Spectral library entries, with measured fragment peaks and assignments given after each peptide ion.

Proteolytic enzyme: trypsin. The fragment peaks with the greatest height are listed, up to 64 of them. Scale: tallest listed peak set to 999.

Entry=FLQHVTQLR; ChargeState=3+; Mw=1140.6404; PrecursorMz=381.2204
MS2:
120.081|999 = imm F
753.438|359 = y6
517.309|255 = y4
385.256|243
616.379|240 = y5
863.485|205 = y7-H2O
110.071|201 = imm H
177.102|185
175.119|184 = y1
253.095|154
129.099|144
249.100|124
233.165|98 = a2
730.330|88
183.146|81
136.077|80
288.203|73 = y2
159.091|69
600.312|68
762.313|62
225.108|51
650.310|48
416.260|41 = y3
441.198|41
551.248|39
385.254|38
557.303|38
498.289|37
368.221|36
1005.464|36
417.274|36
211.144|36
786.299|35
147.112|35
116.070|34
902.392|32
274.136|30
762.303|29
388.229|27
614.321|27
557.306|25
379.206|25 = internal LQH
976.471|22
103.073|20
201.134|20
281.197|17
201.123|16 = internal VT
166.061|15
261.160|15 = b2
//
Match probability: 99%

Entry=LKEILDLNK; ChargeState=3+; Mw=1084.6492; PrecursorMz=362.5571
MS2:
129.100|999
120.081|971
489.267|510 = y4
592.346|498
502.277|403
147.113|373 = y1
104.053|367
261.155|360 = y2
374.240|340 = y3
521.309|339
456.309|333
371.230|290 = b3
259.146|283
175.096|278
474.283|253
399.224|252
524.380|216
484.315|216 = b4
244.141|211
201.123|209
226.123|179
242.180|168
159.095|158
170.061|136
343.222|123
219.135|116
589.395|115
602.347|101 = y5
456.319|94 = a4
203.084|88
442.278|86
353.217|85 = b3-H2O
621.354|85
355.220|84
1012.551|83
625.268|76
156.099|72
471.252|70 = y4-H2O
223.107|69
439.294|69
240.130|65
271.143|61
286.131|60
102.055|59 = imm E
458.246|59
201.171|57
649.350|53
599.338|53
199.137|51
317.187|51
144.077|48
183.122|48
357.213|46 = y3-NH3
123.117|38
207.114|38
418.244|37
187.101|36
254.160|33
609.332|32
381.215|30
281.158|25
288.205|25
112.079|24
138.091|24
//
Match probability: 99%

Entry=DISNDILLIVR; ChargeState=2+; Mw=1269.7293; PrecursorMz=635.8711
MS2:
201.123|999 = a2
1042.625|934 = y9
565.228|841
537.233|691
491.228|490
519.222|474
613.439|470 = y5
525.249|436
543.259|384
993.502|322
726.524|292 = y6
841.551|278 = y7
955.593|264 = y8
500.347|257
515.265|227
509.239|220
229.118|202 = b2
317.118|193
553.242|185
571.252|173
507.238|158
479.244|157
473.217|130
387.272|129 = y3
175.119|128 = y1
1025.597|125 = y9-NH3
547.217|120
589.264|117
561.271|109
274.184|104 = y2
469.258|100
120.080|90
451.249|71
533.272|64
487.267|48
185.102|47
902.520|47
463.235|42
183.123|42
281.197|40
385.170|39
461.230|39
136.073|38
298.136|34 = b3-H2O
179.107|30
143.086|30
528.188|30
147.113|27
127.087|24
211.132|23
300.080|22
171.131|21
102.055|20
169.121|19
233.132|17
213.137|17
219.125|16
133.061|14
//
Match probability: 99%

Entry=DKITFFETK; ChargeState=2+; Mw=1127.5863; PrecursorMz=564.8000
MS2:
129.101|999 = y1-H2O
772.388|459 = y6
885.472|347 = y7
226.120|259 = b2-H2O
110.071|211
120.081|209 = imm F
244.130|201 = b2
248.158|171 = y2
147.110|169
465.247|166
223.153|140
136.075|127
524.266|124 = y4
671.342|123 = y5
251.151|120
209.092|117
201.121|115
357.214|102 = b3
339.199|73 = b3-H2O
403.201|71
377.201|65 = y3
359.191|64 = y3-H2O
270.170|63
1110.594|57
883.445|57
185.131|57
159.093|55
754.379|53 = y6-H2O
175.112|51
867.466|50 = y7-H2O
258.145|49
536.322|47
567.339|47
1013.573|47 = y8
171.110|46
207.112|46
242.181|46
277.118|46
230.130|44
213.120|43
702.359|41
285.193|40
396.191|40 = internal TFF
531.299|40
169.115|38
451.235|38
103.128|36
491.233|36
187.125|35
267.134|34
235.106|34
547.288|34
512.262|34
911.467|32
141.089|31
1091.559|30
215.136|29
371.232|29
344.198|29
332.198|27
993.500|25
221.129|25
217.105|24
253.136|24
//
Match probability: 99%